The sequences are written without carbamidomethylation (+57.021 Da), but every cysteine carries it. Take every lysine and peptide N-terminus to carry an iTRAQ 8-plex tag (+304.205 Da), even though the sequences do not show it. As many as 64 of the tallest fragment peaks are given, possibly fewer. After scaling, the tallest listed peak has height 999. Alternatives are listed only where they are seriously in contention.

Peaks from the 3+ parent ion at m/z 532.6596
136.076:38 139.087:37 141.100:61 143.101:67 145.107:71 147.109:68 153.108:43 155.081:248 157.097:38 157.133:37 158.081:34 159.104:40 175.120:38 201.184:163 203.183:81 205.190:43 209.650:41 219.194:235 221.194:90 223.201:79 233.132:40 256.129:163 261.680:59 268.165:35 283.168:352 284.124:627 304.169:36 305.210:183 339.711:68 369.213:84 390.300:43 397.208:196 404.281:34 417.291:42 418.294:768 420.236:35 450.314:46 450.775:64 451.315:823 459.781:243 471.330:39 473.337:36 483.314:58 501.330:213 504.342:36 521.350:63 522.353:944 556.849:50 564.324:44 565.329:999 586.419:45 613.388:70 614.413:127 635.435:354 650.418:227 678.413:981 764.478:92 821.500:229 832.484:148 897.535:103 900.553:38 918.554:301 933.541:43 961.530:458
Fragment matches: 451.315 -> y1 | 522.353 -> y2 | 261.680 -> y2^2 | 635.435 -> y3 | 764.478 -> y4 | 821.500 -> y5 | 918.554 -> y6 | 459.781 -> y6^2 | 418.294 -> b1 | 565.329 -> b2 | 678.413 -> b3 | 832.484 -> b5 | 961.530 -> b6 | 504.342 -> y2-H2O | 450.775 -> y6-H2O^2 | 501.330 -> b2-CH4SO | 614.413 -> b3-CH4SO | 897.535 -> b6-CH4SO | 390.300 -> a1 | 650.418 -> a3 | 155.081 -> internal PG | 268.165 -> internal LPG | 284.124 -> internal PGE | 397.208 -> internal LPGE | 305.210 -> whole tag
Assignment: LM[+15.9949]LPGELAK
Conf.: 99%
Modified residues: oxidation on M2
Chemical formula: C58[13C]14H126N16[15N]2O19S
Theoretical neutral mass: 1594.9578 Da
Precursor mass error: -0.5 ppm
Share of listed intensity explained: 76%
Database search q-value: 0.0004
Protein match: Histone H2B (PTTT1_LOCUS53514, A0A8J9X8R4)
Protein's organism: Phaeodactylum tricornutum
Neutral mass: 1594.957 Da
Order taken from the database: none

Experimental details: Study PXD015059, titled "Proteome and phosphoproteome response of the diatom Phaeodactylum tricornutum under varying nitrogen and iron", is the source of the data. The specimen is from Phaeodactylum tricornutum. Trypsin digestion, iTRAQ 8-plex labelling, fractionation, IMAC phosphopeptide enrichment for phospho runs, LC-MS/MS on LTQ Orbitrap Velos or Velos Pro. Conditions of this sample: material: cells. Digestion of the proteins employed trypsin. Instrument for these spectra: LTQ Orbitrap Velos.